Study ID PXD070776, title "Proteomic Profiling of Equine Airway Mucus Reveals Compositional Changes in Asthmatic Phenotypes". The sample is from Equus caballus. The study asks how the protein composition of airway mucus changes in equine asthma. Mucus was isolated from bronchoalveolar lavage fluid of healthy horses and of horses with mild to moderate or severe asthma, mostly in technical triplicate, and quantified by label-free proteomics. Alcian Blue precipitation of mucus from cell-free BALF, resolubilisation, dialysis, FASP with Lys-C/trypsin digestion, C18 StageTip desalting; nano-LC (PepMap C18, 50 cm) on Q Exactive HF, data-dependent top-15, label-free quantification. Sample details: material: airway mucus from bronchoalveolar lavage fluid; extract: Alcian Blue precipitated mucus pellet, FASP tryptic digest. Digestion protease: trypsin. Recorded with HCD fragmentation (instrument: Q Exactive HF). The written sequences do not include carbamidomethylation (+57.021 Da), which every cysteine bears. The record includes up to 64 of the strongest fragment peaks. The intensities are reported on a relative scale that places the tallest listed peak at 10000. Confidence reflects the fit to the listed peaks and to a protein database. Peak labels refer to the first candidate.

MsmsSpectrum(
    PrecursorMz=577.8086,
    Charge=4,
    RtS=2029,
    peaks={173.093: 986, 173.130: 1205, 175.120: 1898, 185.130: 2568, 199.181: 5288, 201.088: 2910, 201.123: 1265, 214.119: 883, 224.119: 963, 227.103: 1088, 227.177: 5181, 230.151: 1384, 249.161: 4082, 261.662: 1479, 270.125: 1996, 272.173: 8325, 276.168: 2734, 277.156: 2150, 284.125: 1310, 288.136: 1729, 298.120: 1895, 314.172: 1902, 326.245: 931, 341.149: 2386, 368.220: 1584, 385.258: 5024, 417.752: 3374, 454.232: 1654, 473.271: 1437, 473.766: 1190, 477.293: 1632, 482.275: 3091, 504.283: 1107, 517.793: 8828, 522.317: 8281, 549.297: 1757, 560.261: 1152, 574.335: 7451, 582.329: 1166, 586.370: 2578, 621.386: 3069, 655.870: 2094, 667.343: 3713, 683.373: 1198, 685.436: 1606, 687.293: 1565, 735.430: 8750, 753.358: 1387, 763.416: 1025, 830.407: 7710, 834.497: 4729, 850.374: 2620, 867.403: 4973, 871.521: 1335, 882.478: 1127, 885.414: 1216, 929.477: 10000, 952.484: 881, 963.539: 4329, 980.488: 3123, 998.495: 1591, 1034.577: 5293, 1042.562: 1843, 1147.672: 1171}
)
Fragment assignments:
173.093: int AE-CO
175.120: y1
185.130: int LA
201.088: int AE
214.119: int VN
227.103: int PE
230.151: int TK
249.161: int LY-CO
261.662: y4²⁺
272.173: y2
277.156: int LY
288.136: a2
298.120: b2-H2O
314.172: int LAE
341.149: int PEN
368.220: y6²⁺
385.258: y3
417.752: y7²⁺
454.232: int PENL
473.271: y8-H2O²⁺
473.766: y8-NH3²⁺
482.275: y8²⁺
504.283: int NLYL
517.793: y9²⁺
522.317: y4
574.335: y10²⁺
621.386: y5
655.870: y11²⁺
735.430: y6
753.358: b6-H2O
834.497: y7
867.403: b7-H2O
882.478: y15²⁺
885.414: b7
963.539: y8
980.488: b8-H2O
998.495: b8
1034.577: y9
1147.672: y10
Likeliest peptide: EWTKPENLYLAEVNVHLPR, probability 0.99
Mods: none | Molecular formula: C106H162N28O30 | Backbone bonds with an ion: 13 of 18 | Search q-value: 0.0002 | Measured neutral mass: 2307.205 Da